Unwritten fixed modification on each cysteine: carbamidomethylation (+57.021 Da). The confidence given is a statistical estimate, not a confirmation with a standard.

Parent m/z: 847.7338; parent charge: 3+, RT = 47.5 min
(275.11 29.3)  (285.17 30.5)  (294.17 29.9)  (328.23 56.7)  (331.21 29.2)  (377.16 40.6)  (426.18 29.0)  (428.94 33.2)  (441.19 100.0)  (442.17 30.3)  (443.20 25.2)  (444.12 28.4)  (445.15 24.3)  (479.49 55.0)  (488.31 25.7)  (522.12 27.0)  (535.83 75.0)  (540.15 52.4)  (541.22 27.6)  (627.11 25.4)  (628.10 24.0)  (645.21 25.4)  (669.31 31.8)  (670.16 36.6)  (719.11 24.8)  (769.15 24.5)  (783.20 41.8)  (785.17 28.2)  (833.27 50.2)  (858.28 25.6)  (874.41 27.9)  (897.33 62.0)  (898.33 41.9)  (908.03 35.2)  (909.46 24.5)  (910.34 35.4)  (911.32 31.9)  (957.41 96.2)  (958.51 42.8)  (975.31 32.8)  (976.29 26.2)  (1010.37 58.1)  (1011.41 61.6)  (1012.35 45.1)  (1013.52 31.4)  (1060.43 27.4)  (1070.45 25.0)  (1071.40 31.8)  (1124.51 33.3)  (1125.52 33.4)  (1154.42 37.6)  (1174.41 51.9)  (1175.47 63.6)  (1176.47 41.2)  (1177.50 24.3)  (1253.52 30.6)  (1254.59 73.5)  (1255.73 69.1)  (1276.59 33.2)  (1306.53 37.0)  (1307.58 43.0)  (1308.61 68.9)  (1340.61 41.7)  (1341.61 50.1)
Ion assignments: 285.17 b3; 294.17 y2; 441.19 y3; 442.17 y3 13C; 488.31 b10^2; 522.12 y4-H2O; 535.83 b11-H2O^2; 540.15 y4; 627.11 b6-H2O or y10^2; 645.21 b6; 669.31 y5; 783.20 y6; 785.17 b8-H2O; 874.41 b9; 897.33 y7; 898.33 y7 13C; 975.31 b10; 1010.37 y8; 1070.45 b11-H2O; 1124.51 y9 or b21^2; 1253.52 y10; 1340.61 y11
Rank 1: VANCSLGTATIISENLNNEVM[Oxidation]M[Oxidation]K
Confidence: near certain, 99%
Lower-ranked matches: -
Mods: oxidation on M21 and oxidation on M22
Chemical formula: C103H177N29O39S3
Theoretical neutral mass: 2540.1921 Da
Explained intensity: 34%
Cleavages seen: 13 of 22
Protein's organism: Homo sapiens
Observed mass: 2540.180 Da

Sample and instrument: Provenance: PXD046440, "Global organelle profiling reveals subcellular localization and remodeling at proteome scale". Species listed for the study: Homo sapiens and Human coronavirus OC43. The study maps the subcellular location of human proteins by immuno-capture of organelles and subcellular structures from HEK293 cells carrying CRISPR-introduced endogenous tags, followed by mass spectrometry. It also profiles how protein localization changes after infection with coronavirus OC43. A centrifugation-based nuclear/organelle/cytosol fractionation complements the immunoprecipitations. Experimental condition: strain: HEK293; material: cells. Cleavage enzyme: trypsin. Instrument: Orbitrap Fusion Lumos, HCD. The fragment scans are low resolution (about ±0.5 m/z).